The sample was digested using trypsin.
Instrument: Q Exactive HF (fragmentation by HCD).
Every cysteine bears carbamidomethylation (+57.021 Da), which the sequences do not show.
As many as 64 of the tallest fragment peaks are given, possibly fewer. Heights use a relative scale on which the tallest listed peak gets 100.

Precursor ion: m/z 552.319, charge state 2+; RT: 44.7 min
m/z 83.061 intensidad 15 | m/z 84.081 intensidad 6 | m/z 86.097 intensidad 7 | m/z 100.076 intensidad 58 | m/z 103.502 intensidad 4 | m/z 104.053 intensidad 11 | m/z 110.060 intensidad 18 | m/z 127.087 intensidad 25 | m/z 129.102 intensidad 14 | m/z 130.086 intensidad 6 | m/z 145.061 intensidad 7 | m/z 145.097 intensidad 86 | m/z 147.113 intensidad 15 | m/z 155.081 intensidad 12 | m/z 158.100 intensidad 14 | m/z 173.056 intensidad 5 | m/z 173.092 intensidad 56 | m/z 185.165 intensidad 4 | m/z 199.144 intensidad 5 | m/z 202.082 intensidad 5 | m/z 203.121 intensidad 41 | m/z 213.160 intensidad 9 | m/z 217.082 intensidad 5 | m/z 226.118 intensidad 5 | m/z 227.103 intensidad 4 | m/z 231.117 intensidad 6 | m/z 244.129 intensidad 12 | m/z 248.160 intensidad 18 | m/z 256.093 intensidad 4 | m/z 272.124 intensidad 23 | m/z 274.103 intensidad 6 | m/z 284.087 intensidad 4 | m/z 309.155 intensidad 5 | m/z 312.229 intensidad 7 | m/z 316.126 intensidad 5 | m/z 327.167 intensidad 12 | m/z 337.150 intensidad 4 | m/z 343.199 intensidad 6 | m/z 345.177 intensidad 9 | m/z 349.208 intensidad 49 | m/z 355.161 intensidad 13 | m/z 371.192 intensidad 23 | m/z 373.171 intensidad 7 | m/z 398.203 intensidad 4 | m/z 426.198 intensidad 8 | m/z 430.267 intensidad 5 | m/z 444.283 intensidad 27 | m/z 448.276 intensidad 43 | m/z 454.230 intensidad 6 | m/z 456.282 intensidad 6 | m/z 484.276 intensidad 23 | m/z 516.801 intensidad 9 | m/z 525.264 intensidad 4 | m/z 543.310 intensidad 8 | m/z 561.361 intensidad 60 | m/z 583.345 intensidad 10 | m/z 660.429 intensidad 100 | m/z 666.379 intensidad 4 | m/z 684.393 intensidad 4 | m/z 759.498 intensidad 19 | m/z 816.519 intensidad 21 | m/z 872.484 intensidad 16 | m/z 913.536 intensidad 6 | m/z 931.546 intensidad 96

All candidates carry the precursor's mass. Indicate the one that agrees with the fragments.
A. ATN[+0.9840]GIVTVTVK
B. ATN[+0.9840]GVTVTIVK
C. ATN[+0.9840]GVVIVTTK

Choice C (ATN[+0.9840]GVVIVTTK).

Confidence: very high, 99%
Marked peaks: {"84.08": "Imm-K-NH3", "86.10": "Imm-L/I", "129.10": "y(1)-H2O", "130.09": "y(1)-NH3", "145.06": "internal N[+0.9840]G-CO", "145.10": "a(2)", "147.11": "y(1)", "155.08": "b(2)-H2O", "173.06": "internal N[+0.9840]G", "173.09": "b(2)", "185.17": "internal VI-CO", "199.14": "internal VV", "213.16": "internal VI", "217.08": "internal TN[+0.9840]", "248.16": "y(2)", "256.09": "internal TN[+0.9840]G-H2O", "272.12": "internal N[+0.9840]GV", "274.10": "internal TN[+0.9840]G", "312.23": "internal VVI", "349.21": "y(3)", "371.19": "internal N[+0.9840]GVV", "373.17": "internal TN[+0.9840]GV", "426.20": "b(5)-H2O", "430.27": "y(4)-H2O", "448.28": "y(4)", "516.80": "y(10)^2+", "525.26": "b(6)-H2O", "543.31": "prec-H2O^2+", "561.36": "y(5)", "660.43": "y(6)", "759.50": "y(7)", "816.52": "y(8)", "913.54": "y(9)-H2O", "931.55": "y(9)"}